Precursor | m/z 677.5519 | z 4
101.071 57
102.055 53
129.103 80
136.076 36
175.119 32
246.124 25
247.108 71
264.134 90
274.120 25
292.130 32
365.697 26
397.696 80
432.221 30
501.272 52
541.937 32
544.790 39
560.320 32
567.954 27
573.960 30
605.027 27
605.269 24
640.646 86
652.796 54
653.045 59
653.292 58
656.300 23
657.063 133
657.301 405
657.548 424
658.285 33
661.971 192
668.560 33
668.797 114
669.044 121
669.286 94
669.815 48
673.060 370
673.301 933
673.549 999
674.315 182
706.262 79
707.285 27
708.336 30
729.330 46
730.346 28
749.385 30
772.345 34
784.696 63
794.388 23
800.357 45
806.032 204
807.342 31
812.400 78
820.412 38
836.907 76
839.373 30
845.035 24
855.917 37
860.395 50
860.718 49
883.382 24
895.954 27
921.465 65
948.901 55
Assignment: QYTESDKRTC[+57.0215]LQQC[+57.0215]DSM[+15.9949]KQER - strong, 90%
PTMs: carbamidomethylation on C10, carbamidomethylation on C14 and oxidation on M17
Calculated monoisotopic mass: 2706.1796 Da
Precursor error: -0.4 ppm
Share of listed intensity explained: 54%
Cleavages seen: 9 of 20
Precursor neutral mass: 2706.178 Da
Order not fixed by the main ion series: S5-D6, K7-D15, S16-M17, Q19-E20
Peak assignments: 101.071 = a1+; 102.055 = imm E; 136.076 = imm Y; 175.119 = y1+; 264.134 = a2+; 274.120 = b2-H2O+; 292.130 = b2+; 365.697 = y6-CH4SO++; 397.696 = y6++; 432.221 = y3+; 560.320 = y4+; 661.971 = y15+++; 673.060 = parent-H2O++++; 673.301 = parent-NH3++++; 673.549 = parent-NH3++++ isotope; 706.262 = b6-H2O+; 729.330 = y17+++; 772.345 = y18+++; 794.388 = y6+; 806.032 = y19+++; 845.035 = b20+++; 860.395 = y20+++; 948.901 = b15-NH3++

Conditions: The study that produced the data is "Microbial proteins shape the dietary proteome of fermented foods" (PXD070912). Recorded for this sample: material: tempeh; extract: SDS lysate, S-Trap tryptic peptides. Digest: trypsin. The measurements used Orbitrap Exploris 480 as the mass spectrometer and HCD for fragmentation.